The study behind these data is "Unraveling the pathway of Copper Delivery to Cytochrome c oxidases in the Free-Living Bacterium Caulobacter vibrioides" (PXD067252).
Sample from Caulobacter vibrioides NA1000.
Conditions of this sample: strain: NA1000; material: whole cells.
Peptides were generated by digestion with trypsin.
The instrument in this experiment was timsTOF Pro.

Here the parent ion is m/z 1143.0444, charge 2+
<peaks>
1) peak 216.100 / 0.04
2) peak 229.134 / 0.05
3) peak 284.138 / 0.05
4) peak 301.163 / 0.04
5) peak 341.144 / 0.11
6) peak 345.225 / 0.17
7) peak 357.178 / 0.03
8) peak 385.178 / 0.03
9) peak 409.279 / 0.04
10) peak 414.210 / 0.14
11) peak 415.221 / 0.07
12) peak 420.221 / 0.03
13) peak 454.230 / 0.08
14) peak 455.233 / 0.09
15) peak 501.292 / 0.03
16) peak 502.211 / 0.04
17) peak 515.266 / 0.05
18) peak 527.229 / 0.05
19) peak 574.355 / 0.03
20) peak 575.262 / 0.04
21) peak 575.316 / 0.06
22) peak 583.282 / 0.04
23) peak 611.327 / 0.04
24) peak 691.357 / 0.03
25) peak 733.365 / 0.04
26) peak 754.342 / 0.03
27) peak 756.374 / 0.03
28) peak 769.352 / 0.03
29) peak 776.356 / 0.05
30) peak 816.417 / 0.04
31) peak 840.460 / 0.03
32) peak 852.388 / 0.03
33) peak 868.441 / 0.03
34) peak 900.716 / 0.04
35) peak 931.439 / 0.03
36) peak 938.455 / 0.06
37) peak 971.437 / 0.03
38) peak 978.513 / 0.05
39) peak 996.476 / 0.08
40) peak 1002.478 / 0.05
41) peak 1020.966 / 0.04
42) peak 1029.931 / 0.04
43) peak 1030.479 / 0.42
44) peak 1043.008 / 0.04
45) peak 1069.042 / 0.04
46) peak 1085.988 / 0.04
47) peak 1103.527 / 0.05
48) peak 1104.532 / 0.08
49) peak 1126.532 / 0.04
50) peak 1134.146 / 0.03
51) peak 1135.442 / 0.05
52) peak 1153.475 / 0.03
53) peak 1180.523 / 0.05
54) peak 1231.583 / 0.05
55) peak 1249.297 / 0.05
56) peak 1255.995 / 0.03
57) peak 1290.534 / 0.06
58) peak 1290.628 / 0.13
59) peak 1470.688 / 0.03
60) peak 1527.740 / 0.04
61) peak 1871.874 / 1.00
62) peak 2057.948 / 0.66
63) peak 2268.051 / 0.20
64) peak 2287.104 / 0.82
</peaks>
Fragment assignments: 345.225 = y3 +GLR; 816.417 = y7; 931.439 = y8 +D; 1002.478 = y9 +A; 1103.527 = y10 +T; 1871.874 = y16; 2057.948 = y17 +W; 414.210 = b3 +NIW; 754.342 = b6 +PQD; 996.476 = b8 +LE; 1020.966 = y17-NH3++; 341.144 = int(PQD); 357.178 = int(QDL); 454.230 = int(PQDL); 769.352 = int(PQDLEW)
Top candidate: NIWPQDLEWTADNEIDGLR (prob. 99%)
Mods: none; Chemical formula: C101H149N27O34; Monoisotopic mass: 2284.0760 Da; Error: -0.8 ppm; Matched intensity: 42%; Cleavages seen: 9 of 18; Species: Caulobacter vibrioides; Order taken from the database: N1-I2, P4-D6, L7-E8, N13-D16, G17-R19